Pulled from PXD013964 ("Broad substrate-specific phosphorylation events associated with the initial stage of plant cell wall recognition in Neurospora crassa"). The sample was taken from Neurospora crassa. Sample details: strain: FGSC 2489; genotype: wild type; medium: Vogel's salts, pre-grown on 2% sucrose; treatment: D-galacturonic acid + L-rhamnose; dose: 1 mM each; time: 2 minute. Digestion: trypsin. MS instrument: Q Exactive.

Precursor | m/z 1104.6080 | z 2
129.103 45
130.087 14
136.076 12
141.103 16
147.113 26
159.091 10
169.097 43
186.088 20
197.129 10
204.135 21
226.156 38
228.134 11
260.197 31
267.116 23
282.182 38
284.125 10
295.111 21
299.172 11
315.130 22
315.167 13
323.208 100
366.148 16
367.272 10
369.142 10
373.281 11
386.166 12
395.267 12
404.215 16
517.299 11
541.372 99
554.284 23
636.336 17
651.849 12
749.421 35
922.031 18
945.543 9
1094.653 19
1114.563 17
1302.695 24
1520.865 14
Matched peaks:
int. PPK 323.208
y5 541.372
y1-H2O 129.103
int. PAI 282.182
y2 260.197
y1 147.113
a2 267.116
int. PVIED 554.284
b2 295.111
y10 1094.653
y17++ 922.031
b10 1114.563
int. PPKPTD 636.336
b3 366.148
y14 1520.865
y1-NH3 130.087
immonium Y 136.076
int. PAIL 395.267
y3 373.281
int. DPA 284.125
Candidate: MYAPPKPTDIPVIEDPAILK [90%]
Precursor error: +4.6 ppm; Share of listed intensity explained: 62%; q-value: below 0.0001; Organism: Neurospora crassa